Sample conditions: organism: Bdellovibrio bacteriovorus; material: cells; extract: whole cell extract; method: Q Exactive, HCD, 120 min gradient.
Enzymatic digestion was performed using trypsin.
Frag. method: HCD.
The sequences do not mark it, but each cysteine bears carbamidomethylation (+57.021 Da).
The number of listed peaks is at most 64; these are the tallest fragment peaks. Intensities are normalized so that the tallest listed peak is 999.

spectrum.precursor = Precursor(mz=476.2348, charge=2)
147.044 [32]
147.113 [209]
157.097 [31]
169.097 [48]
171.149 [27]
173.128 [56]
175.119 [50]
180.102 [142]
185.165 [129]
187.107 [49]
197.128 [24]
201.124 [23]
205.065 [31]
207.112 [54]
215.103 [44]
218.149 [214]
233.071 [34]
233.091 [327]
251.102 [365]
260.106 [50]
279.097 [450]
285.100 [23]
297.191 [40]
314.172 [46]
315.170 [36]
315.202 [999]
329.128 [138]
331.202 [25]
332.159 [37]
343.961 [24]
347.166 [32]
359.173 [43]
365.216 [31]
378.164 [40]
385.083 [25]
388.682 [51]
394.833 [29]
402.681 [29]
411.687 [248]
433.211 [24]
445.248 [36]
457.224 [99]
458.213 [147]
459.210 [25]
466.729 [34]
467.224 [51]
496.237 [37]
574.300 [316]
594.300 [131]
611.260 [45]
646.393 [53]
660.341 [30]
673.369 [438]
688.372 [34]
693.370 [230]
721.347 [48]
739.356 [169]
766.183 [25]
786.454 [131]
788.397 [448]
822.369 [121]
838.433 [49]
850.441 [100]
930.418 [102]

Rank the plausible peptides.
- YDVVCPAK [99%]

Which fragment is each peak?
- y1, 147.113
- y2, 218.149
- y3, 315.202
- y5, 574.300
- y6, 673.369
- y7, 788.397
- b2, 279.097
- b3, 378.164
- y2-NH3, 201.124
- y3-H2O, 297.191
- y4-H2O, 457.224
- a2, 251.102
- prec-H2O^2, 467.224
- int. PA, 169.097
- int. DV-CO, 187.107
- int. DV, 215.103
- int. VC, 260.106
- int. DVV, 314.172
- int. CPA, 329.128
- int. VVC, 359.173

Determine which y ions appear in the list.
y1, y2, y3, y5, y6 and y7.

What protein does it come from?
Proline iminopeptidase (B9G79_02100, A0A1Z3N4P4, Bdellovibrio bacteriovorus), residues 265 to 272.